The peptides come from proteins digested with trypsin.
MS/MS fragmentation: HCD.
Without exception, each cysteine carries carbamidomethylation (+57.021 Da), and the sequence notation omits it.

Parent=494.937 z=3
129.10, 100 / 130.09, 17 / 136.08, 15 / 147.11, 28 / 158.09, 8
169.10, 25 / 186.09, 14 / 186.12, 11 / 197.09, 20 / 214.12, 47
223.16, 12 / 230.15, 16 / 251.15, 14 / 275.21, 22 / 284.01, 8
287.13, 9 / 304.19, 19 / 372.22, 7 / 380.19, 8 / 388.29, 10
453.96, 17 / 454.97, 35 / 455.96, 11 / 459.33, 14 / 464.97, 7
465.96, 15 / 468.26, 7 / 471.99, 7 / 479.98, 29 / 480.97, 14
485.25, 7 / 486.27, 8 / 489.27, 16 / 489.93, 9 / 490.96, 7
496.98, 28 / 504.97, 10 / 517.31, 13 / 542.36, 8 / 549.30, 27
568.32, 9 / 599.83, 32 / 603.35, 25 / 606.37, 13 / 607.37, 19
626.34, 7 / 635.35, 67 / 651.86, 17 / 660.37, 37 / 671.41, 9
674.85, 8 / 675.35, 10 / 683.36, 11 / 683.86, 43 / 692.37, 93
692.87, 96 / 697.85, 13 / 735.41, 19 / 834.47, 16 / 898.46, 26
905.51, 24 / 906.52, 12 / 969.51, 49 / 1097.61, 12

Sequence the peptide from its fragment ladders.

Precursor (3+) at m/z 494.937: neutral mass 1481.789 Da.

The y ladder begins at 19.018 (water plus a proton) and is read from the C-terminus:
y1 147.11: +128.09 = K
y2 275.21: +128.10 = K
y3 388.29: +113.08 = L/I
y4 459.33: +71.04 = A
y5 606.37: +147.04 = M(+15.99)
y6 735.41: +129.04 = E
y7 898.46: +163.05 = Y
y8 969.51: +71.05 = A
y9 1097.61: +128.10 = K
Between the last y ion and the whole peptide (MH+): 385.19 = a gap (residues unknown)

Partial sequence: {385.19}KAYEM(ox)ALKK. L stands for leucine or isoleucine, which have the same mass.

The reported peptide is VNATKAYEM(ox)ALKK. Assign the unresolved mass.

The gap of 385.19 is VNAT, calculated 385.196.
Calculated mass 1481.791 Da; observed 1481.789 Da.

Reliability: 99%
Peak identities: y1-H2O 129.10, y1-NH3 130.09, imm. Y 136.08, y1 147.11, int. NA-CO 158.09, int. NA 186.09, a2 186.12, b2-NH3 197.09, b2 214.12, int. TK 230.15, y2 275.21, int. NAT 287.13, int. ATKA 372.22, y3 388.29, y4 459.33, y8++ 485.25, parent-NH3+++ 489.27, y9-CH4SO++ 517.31, y5-CH4SO 542.36, y9++ 549.30, y10++ 599.83, y11-CH4SO++ 603.35, y5 606.37, y11-H2O++ 626.34, y11++ 635.35, y12-CH4SO++ 660.37, y6-CH4SO 671.41, y12-H2O++ 683.36, y12-NH3++ 683.86, y12++ 692.37, y12++ M+1 692.87, y6 735.41, y7-CH4SO 834.47, y7 898.46, y8-CH4SO 905.51, y8 969.51, y9 1097.61